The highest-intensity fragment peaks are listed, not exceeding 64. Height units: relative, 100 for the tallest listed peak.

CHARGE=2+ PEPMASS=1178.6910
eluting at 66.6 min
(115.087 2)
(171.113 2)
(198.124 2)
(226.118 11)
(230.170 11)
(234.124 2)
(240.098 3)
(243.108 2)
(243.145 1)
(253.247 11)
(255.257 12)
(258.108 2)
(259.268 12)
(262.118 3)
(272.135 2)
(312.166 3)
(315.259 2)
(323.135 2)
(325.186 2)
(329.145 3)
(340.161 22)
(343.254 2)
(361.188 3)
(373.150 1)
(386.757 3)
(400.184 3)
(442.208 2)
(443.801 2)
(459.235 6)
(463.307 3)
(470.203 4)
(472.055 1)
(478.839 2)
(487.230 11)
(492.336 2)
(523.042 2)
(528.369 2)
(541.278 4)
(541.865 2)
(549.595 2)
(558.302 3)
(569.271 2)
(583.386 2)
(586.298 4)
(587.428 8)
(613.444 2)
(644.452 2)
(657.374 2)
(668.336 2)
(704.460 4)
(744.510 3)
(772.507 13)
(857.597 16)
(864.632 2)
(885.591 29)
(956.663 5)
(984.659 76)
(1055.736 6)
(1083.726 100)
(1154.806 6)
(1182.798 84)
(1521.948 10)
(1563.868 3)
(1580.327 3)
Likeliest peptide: [TMT6plex]-K[TMT6plex]GQLVVVPQNFVVSQQAG
Conf.: 0.99
Mods: a TMT 6/10/11-plex tag on the N-terminus and a TMT 6/10/11-plex tag on K1 | Elemental formula: C101[13C]8H180N26[15N]2O29 | Mass error: -0.2 ppm | Intensity explained: 78% | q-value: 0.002 | From protein: Cupin type-1 domain-containing protein (KIW84_061704, A0A9D4W4Y0) | Species: Pisum sativum | Order not fixed by the main ion series: P8-Q9, F11-G18
Ion assignments:
(115.087 2) (?)
(171.113 2) (?)
(198.124 2) (internal-PQ-CO)
(226.118 11) (internal-PQ)
(230.170 11) (cleaved tag)
(234.124 2) (internal-NF-CO)
(240.098 3) (?)
(243.108 2) (internal-QN)
(243.145 1) (?)
(253.247 11) (?)
(255.257 12) (?)
(258.108 2) (y3-NH3)
(259.268 12) (?)
(262.118 3) (internal-NF)
(272.135 2) (?)
(312.166 3) (?)
(315.259 2) (?)
(323.135 2) (?)
(325.186 2) (internal-VPQ)
(329.145 3) (?)
(340.161 22) (internal-PQN)
(343.254 2) (?)
(361.188 3) (internal-NFV)
(373.150 1) (?)
(386.757 3) (?)
(400.184 3) (?)
(442.208 2) (?)
(443.801 2) (?)
(459.235 6) (?)
(463.307 3) (?)
(470.203 4) (?)
(472.055 1) (?)
(478.839 2) (?)
(487.230 11) (internal-PQNF)
(492.336 2) (?)
(523.042 2) (?)
(528.369 2) (?)
(541.278 4) (?)
(541.865 2) (?)
(549.595 2) (?)
(558.302 3) (?)
(569.271 2) (?)
(583.386 2) (?)
(586.298 4) (internal-PQNFV)
(587.428 8) (b1)
(613.444 2) (?)
(644.452 2) (b2)
(657.374 2) (?)
(668.336 2) (?)
(704.460 4) (b9²⁺)
(744.510 3) (a3)
(772.507 13) (b3)
(857.597 16) (a4)
(864.632 2) (?)
(885.591 29) (b4)
(956.663 5) (a5)
(984.659 76) (b5)
(1055.736 6) (a6)
(1083.726 100) (b6)
(1154.806 6) (a7)
(1182.798 84) (b7)
(1521.948 10) (b10)
(1563.868 3) (?)
(1580.327 3) (?)

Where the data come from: The analysed material came from Lathyrus oleraceus subsp. oleraceus. Experimental condition: material: seed protein isolate. enzyme=trypsin. Recorded on Q Exactive.